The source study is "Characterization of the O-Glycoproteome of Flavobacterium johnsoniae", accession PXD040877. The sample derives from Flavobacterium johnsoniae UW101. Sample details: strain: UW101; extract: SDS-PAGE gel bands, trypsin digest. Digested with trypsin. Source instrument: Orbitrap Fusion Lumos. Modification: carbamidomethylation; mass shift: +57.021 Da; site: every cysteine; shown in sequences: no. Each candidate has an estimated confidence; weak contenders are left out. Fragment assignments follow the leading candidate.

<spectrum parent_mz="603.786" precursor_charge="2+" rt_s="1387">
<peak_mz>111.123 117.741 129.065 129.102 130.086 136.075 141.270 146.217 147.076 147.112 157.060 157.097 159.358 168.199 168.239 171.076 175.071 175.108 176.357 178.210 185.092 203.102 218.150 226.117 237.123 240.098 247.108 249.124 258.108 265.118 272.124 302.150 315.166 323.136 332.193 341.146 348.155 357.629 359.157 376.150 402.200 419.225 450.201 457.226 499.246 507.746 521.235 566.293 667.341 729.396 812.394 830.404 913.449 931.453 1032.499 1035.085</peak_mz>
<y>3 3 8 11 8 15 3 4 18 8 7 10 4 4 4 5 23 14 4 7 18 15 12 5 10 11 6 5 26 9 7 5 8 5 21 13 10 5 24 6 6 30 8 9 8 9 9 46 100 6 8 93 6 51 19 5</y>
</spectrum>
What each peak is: y6 at 667.341; y7 at 830.404; y8 at 931.453; y5 at 566.293; y4 at 419.225; b3-18 at 258.108; b4-18 at 359.157; b2 at 175.071; y3 at 332.193; y9 at 1032.499; a2 at 147.076; TT-18 internal at 185.092; imm(Y) at 136.075; TT internal at 203.102; TT-28 internal at 175.108; y2 at 218.150; y1-18 at 129.102; TY-28 internal at 237.123; TY internal at 265.118; y8-18^2 at 457.226; y9-18^2 at 507.746; y1-17 at 130.086; y3-17 at 315.166; y7-18 at 812.394; TFSN internal at 450.201; y1 at 147.112; b2-18 at 157.060; TY-18 internal at 247.108; y4-17 at 402.200; y8-18 at 913.449; TF internal at 249.124
Best hit: SSTTYTFSNAK, 99%
Monoisotopic mass: 1205.5564 Da
Matched intensity: 80%
Cleavages seen: 9 of 10
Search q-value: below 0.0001
Species: Flavobacterium johnsoniae